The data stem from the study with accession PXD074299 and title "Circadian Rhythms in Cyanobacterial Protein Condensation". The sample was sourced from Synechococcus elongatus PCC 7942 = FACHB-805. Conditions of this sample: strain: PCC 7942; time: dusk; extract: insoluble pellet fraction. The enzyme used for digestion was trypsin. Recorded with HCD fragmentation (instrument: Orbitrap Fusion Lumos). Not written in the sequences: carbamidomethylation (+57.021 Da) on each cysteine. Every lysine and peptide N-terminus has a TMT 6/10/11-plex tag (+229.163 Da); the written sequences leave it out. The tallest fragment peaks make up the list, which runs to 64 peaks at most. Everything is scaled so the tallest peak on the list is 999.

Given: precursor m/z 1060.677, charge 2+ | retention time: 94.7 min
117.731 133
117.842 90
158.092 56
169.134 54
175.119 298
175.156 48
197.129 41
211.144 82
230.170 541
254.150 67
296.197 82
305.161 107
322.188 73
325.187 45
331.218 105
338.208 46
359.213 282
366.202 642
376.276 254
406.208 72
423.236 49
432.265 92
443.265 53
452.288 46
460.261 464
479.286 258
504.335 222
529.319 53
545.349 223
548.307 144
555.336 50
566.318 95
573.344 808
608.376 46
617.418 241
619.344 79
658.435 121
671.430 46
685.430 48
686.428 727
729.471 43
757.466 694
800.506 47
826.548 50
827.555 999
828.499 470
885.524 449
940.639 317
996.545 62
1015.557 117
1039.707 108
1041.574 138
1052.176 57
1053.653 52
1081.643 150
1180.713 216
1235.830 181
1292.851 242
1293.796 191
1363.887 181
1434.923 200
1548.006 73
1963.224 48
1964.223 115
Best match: ETLIAAGPVVLPLLQK
Est. probability: 99%
Modifications: only the fixed ones; Molecular formula: C94[13C]8H176N20[15N]2O25; Monoisotopic mass: 2119.3386 Da; Share of listed intensity explained: 75%; Backbone bonds with an ion: 13 of 15; From protein: 1-deoxy-D-xylulose 5-phosphate reductoisomerase (dxr, Q31N26); Location: 126-141; Stretches of unproven order: P8-V9, P12-L13
Peaks accounted for:
- y5, 827.555
- b3, 573.344
- b4, 686.428
- b5, 757.466
- cleaved tag, 230.170
- b6, 828.499
- b2, 460.261
- b7, 885.524
- y6, 940.639
- b1, 359.213
- y1, 376.276
- y10, 1292.851
- y3, 617.418
- a3, 545.349
- y2, 504.335
- b10, 1180.713
- y12, 1434.923
- b11, 1293.796
- y9, 1235.830
- y11, 1363.887
- b9, 1081.643
- a4, 658.435
- y7, 1039.707
- a1, 331.218
- a2, 432.265
- LP internal, 211.144
- PVV internal, 296.197
- y13, 1548.006
- GPV internal, 254.150
- PV-CO internal, 169.134
- a9, 1053.653
- b3-H2O, 555.336
- a6, 800.506
- PLLQ internal, 452.288
- AGPV internal, 325.187
- a5, 729.471
- PV internal, 197.129